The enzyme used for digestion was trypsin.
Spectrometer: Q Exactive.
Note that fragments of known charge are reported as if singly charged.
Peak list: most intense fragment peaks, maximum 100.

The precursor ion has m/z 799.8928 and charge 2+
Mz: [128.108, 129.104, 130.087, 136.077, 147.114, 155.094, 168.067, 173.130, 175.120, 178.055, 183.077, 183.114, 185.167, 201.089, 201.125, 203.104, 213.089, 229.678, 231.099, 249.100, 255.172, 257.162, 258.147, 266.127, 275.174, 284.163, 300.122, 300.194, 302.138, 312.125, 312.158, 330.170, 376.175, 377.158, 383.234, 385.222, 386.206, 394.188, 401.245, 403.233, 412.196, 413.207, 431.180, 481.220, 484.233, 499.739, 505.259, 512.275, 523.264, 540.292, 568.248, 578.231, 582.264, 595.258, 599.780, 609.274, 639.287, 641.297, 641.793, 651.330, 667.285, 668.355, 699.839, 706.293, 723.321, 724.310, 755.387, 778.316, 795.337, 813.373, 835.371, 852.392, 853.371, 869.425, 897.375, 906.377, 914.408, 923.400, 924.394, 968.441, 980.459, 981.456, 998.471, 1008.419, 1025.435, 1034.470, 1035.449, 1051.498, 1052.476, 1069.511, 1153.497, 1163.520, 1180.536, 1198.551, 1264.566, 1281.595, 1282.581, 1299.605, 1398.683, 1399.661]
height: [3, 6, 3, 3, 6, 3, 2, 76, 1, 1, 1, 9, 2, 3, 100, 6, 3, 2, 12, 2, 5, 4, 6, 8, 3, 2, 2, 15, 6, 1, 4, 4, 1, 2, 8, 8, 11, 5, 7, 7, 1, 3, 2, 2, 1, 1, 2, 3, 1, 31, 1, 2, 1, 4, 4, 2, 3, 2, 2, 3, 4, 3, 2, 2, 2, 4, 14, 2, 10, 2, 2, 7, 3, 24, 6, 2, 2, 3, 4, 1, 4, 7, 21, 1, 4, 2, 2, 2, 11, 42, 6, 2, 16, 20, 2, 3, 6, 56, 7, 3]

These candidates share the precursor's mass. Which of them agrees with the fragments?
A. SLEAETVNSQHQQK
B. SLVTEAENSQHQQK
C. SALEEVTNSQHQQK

(B)
b and y ions matched to peaks: 11 for A, 18 for B and 7 for C.

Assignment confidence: 99%
Fragment matches:
m/z 129.104: y1-H2O
m/z 130.087: y1-NH3
m/z 147.114: y1
m/z 173.130: a2
m/z 183.077: int EA-H2O
m/z 183.114: b2-H2O
m/z 201.089: int EA
m/z 201.125: b2
m/z 203.104: int TE-CO
m/z 213.089: int TE-H2O
m/z 231.099: int TE
m/z 257.162: y2-H2O
m/z 258.147: y2-NH3
m/z 266.127: int QH
m/z 275.174: y2
m/z 300.194: b3
m/z 302.138: int TEA
m/z 312.158: int VTE-H2O
m/z 330.170: int VTE
m/z 383.234: b4-H2O
m/z 385.222: y3-H2O
m/z 386.206: y3-NH3
m/z 394.188: int QHQ
m/z 401.245: b4
m/z 403.233: y3
m/z 431.180: int TEAE
m/z 481.220: int SQHQ
m/z 499.739: y8++
m/z 512.275: b5-H2O
m/z 523.264: y4-NH3
m/z 540.292: y4
m/z 599.780: y10++
m/z 641.297: y11-H2O++
m/z 641.793: y11-NH3++
m/z 651.330: y5-NH3
m/z 668.355: y5
m/z 699.839: y12++
m/z 755.387: y6
m/z 852.392: y7-NH3
m/z 869.425: y7
m/z 914.408: b9-NH3
m/z 980.459: y8-H2O
m/z 981.456: y8-NH3
m/z 998.471: y8
m/z 1051.498: y9-H2O
m/z 1052.476: y9-NH3
m/z 1069.511: y9
m/z 1180.536: y10-H2O
m/z 1198.551: y10
m/z 1281.595: y11-H2O
m/z 1282.581: y11-NH3
m/z 1299.605: y11
m/z 1398.683: y12